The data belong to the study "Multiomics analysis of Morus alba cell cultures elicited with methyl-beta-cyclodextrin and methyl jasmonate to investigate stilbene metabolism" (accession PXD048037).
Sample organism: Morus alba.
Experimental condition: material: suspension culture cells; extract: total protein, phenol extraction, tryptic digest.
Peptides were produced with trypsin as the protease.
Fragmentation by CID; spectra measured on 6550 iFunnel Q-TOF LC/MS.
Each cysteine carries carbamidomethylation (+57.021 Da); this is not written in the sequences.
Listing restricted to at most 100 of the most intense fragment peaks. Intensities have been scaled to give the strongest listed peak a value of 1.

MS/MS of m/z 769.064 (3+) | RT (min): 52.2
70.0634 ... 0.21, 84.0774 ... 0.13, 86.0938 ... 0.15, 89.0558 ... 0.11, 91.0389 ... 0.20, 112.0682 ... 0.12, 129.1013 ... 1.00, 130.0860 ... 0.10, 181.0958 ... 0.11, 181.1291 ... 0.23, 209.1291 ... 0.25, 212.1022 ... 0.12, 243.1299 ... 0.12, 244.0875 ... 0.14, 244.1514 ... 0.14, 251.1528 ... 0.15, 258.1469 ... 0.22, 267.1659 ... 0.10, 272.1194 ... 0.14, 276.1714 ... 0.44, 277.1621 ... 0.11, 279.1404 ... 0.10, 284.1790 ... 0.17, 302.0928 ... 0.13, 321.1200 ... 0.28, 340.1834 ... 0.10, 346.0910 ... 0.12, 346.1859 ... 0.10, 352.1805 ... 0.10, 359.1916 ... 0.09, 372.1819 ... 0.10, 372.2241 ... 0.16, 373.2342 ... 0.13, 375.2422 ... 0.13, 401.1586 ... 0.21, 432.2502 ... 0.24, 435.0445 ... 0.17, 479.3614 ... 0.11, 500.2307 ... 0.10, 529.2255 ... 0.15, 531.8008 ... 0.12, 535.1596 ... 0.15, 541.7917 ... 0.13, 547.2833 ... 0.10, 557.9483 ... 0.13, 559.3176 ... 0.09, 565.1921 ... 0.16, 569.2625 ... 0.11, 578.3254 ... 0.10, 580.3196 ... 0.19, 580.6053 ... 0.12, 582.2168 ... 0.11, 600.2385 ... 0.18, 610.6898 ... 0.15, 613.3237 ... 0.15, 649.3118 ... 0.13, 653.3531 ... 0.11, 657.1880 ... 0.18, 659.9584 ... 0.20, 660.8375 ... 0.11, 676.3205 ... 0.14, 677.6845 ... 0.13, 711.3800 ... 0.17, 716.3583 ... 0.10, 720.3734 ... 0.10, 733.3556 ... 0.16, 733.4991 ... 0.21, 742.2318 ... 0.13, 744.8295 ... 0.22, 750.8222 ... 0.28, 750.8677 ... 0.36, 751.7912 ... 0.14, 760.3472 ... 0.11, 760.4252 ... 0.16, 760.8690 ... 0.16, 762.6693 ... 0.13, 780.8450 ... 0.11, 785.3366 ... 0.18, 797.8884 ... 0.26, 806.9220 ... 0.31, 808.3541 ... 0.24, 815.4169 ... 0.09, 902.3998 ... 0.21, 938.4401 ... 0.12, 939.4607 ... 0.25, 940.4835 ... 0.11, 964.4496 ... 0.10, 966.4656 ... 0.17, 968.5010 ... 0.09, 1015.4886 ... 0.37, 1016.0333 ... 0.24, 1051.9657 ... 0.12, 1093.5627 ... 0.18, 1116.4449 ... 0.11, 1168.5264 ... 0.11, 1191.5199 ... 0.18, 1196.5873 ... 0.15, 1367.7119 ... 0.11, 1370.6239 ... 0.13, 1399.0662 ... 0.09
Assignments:
m/z 70.0634: Imm-P
m/z 86.0938: Imm-L/I
m/z 129.1013: y1-18
m/z 130.0860: y1-17
m/z 258.1469: y2-17
m/z 276.1714: b2
m/z 372.2241: y3
m/z 375.2422: b3
m/z 432.2502: b4
m/z 541.7917: y9^2+
m/z 547.2833: b5
m/z 676.3205: b6
m/z 797.8884: b14^2+
m/z 806.9220: y14-17^2+
m/z 815.4169: y14^2+
m/z 938.4401: b8
m/z 1015.4886: y18^2+
m/z 1367.7119: y12
Rank 1: FKVGDEVYGDINEKPLEPQK (fairly confident, 90%)
Modifications: none
Molecular formula: C104H161N25O34
Monoisotopic mass: 2304.1638 Da
Explained intensity: 26%
Cleavages seen: 9 of 19
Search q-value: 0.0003
Protein: Quinone oxidoreductase-like protein (L484_020498, W9SPT9)
Residues: 89-108
Observed mass: 2304.170 Da
Residues the ladder does not order: F1-K2, V7-Y8, G9-I11, N12-K14, P15-E17, P18-K20